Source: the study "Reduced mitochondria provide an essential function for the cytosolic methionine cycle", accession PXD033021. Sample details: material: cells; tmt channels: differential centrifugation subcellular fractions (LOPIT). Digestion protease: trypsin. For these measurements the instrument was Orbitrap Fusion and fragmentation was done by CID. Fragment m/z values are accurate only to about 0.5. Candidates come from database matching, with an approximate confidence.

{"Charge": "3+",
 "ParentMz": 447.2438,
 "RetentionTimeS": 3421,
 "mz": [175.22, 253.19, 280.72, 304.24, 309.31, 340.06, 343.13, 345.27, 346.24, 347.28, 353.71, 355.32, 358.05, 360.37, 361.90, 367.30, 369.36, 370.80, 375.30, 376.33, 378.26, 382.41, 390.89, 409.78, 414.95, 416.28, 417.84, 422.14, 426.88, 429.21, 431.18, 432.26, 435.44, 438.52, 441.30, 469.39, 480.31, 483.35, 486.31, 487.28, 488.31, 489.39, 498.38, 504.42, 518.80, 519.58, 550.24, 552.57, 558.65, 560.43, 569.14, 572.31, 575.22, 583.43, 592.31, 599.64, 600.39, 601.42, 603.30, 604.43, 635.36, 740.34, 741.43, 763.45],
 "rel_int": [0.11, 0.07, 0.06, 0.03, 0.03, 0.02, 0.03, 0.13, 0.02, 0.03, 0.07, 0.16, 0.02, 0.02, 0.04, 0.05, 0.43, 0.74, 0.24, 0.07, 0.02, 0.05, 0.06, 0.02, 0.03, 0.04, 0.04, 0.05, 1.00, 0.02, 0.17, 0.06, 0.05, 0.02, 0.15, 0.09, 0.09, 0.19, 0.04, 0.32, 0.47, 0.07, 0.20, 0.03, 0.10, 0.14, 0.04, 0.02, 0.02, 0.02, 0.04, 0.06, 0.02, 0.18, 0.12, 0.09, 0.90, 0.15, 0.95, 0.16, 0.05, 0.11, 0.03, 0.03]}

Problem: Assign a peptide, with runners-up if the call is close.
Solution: [TMT6plex]-DAALHDIAER
Assignment confidence: 0.99

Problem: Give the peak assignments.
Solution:
ion	m/z
y1+	175.22
y2+	304.24
b1+	345.27
b5++	369.36
y6++	370.80
y3+	375.30
y3+ isotope	376.33
b2+	416.28
b6++	426.88
precursor-H2O+++	441.30
b7++	483.35
b3+	487.28
y4+	488.31
y4+ isotope	489.39
y9++	498.38
b8++	518.80
b9++	583.43
b4+	600.39
b4+ isotope	601.42
y5+	603.30
y5+ isotope	604.43
y6+	740.34
y6+ isotope	741.43

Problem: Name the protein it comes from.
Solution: TPR-like protein (PAPYR_1346, A0ABQ8USR8), residues 159 to 168.

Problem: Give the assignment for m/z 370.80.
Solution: m/z 370.80 represents y6++, namely the last 6 residues (HDIAER), charge 2+.

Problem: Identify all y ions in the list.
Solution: y1, y2, y3, y4, y5, y6 and y9.

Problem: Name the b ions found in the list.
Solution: b1, b2, b3, b4, b5, b6, b7, b8 and b9.